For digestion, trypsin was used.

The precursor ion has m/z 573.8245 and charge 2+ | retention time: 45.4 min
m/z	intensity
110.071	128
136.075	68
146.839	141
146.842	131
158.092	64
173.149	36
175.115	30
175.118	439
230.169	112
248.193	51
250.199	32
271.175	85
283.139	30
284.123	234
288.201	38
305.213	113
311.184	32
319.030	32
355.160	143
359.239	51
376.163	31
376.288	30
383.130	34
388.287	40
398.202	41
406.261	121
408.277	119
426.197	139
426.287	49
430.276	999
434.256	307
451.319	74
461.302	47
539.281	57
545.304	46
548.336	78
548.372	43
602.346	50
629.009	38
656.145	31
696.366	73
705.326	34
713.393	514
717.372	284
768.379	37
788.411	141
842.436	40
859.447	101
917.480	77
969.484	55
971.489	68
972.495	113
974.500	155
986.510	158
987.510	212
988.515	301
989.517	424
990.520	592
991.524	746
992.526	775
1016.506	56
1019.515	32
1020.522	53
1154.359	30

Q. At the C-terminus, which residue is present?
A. Arginine (R)

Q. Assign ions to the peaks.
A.
175.118,y1 +R
288.201,y2 +I
359.239,y3 +A
430.276,y4 +A
545.304,y5 +D
713.393,y7 +PA
434.256,b1 +[TMTpro]-E
602.346,b3 +PA
717.372,b4 +D
788.411,b5 +A
859.447,b6 +A
158.092,y1-NH3
271.175,y2-NH3
696.366,y7-NH3
406.261,a1
284.123,internal PAD
355.160,internal PADA
426.197,internal PADAA
539.281,internal PADAAI
305.213,whole tag

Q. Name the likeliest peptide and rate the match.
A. [TMTpro]-EPADAAIR
P(correct): 99%
Other candidates: none

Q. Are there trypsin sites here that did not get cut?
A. Zero missed sites.

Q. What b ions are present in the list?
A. b1, b3, b4, b5 and b6.